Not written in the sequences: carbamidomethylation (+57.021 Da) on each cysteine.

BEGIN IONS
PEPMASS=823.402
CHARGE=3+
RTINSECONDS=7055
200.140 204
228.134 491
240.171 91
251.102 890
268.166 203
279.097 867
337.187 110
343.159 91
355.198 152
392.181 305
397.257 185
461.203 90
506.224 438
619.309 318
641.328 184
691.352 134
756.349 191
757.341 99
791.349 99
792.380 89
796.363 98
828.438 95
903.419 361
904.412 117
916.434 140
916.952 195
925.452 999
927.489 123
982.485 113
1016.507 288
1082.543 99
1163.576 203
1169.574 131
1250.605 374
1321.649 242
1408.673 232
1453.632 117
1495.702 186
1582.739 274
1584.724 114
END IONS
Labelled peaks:
| m/z | ion |
|---|---|
| 200.14 | internal LN-CO |
| 228.13 | internal LN |
| 251.10 | a2 |
| 268.17 | internal IPG |
| 279.10 | b2 |
| 355.20 | internal PGIS |
| 392.18 | b3 |
| 397.26 | y3 |
| 506.22 | b4 |
| 619.31 | b5 |
| 641.33 | y5 |
| 756.35 | y6 |
| 903.42 | y7 |
| 925.45 | y17 2+ |
| 1016.51 | y8 |
| 1163.58 | y9 |
| 1250.61 | y10 |
| 1321.65 | y11 |
| 1408.67 | y12 |
| 1495.70 | y13 |
| 1582.74 | y14 |
Sequence: DYLNIPGISSSASFLFDEDHLK - 99%
Modifications: none
Theoretical neutral mass: 2467.1907 Da
Bonds covered: 15 of 21
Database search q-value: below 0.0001
Protein match: Glycosyltransferase (BATR1942_00380, A0ABM5LTE0)
Residues: 114-135
Organism: Bacillus atrophaeus
Observed mass: 2467.184 Da
Residues whose order the peaks leave open: D1-Y2, P6-I8, E18-D19, H20-K22

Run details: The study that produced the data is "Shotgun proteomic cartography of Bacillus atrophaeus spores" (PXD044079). The sample is from Bacillus atrophaeus ATCC 9372. Sample conditions: strain: ATCC 9372; material: spores; extract: SDS-PAGE single band, trypsin digest. Proteolytic enzyme: trypsin. The experiment used Q Exactive HF as its mass spectrometer.